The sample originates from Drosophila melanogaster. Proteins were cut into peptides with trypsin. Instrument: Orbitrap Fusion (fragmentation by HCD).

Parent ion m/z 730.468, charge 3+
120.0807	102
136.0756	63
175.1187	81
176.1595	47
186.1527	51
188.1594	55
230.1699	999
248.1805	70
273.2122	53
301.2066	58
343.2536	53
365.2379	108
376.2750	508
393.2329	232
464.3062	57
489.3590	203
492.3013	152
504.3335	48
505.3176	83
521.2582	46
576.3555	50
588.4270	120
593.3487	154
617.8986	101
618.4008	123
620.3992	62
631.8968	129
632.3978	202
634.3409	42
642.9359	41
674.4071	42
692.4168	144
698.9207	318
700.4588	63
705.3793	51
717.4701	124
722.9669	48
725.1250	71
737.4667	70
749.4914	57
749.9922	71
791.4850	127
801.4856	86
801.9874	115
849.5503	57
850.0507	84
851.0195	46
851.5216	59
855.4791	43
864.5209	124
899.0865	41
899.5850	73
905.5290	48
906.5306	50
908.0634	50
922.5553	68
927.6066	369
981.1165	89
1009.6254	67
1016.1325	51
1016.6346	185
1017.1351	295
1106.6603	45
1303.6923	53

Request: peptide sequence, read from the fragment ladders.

Given a precursor m/z of 730.468 and a charge of 3+, the neutral mass equals 2188.382 Da.

y ladder (C-terminus first), start = water + proton (19.018):
y1 376.2750: +357.2572 = K(+229.16)
y2 489.3590: +113.0840 = L/I
y3 588.4270: +99.0680 = V
y4 717.4701: +129.0431 = E
y6 927.6066: +210.1365 = perhaps L/I + P (order unknown)
Final y -> MH+: 1261.78 = unidentified residues

The b series is read from the N-terminus and starts from a proton (1.007):
b1 393.2329: +392.2256 = Y with the terminal +229.16
b2 492.3013: +99.0684 = V
b3 593.3487: +101.0474 = T
b4 692.4168: +99.0681 = V
b5 791.4850: +99.0682 = V
b6 905.5290: +114.0440 = N

From b 905.5290, y 927.6066 and the neutral mass: 357.26 = K(+229.16)

The steps fix [TMT6plex]-YVTVVNK[TMT6plex]<gap 210.1365>EVLK[TMT6plex], where a mass stands for residues that they leave open. Each L may be isoleucine.

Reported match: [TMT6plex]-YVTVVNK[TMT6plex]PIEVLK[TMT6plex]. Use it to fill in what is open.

210.1365: PI, 210.137 by calculation
Calculated mass 2188.380 Da; observed 2188.382 Da.

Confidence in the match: very strong, 99%
Peaks accounted for: {"230.1699": "whole tag", "376.2750": "y1", "927.6066": "y6", "393.2329": "b1", "489.3590": "y2", "593.3487": "b3", "492.3013": "b2", "692.4168": "b4", "631.8968": "b7^2+", "791.4850": "b5", "717.4701": "y4", "588.4270": "y3", "801.9874": "b10^2+ isotope", "365.2379": "a1", "801.4856": "b10^2+", "850.0507": "y11^2+ isotope", "899.5850": "y12^2+ isotope", "749.9922": "y9^2+ isotope", "136.0756": "imm. Y", "851.5216": "b11^2+ isotope", "849.5503": "y11^2+", "464.3062": "y6^2+", "749.4914": "y9^2+", "906.5306": "b6 isotope", "905.5290": "b6", "851.0195": "b11^2+", "674.4071": "b4-H2O", "899.0865": "y12^2+", "642.9359": "y7^2+"}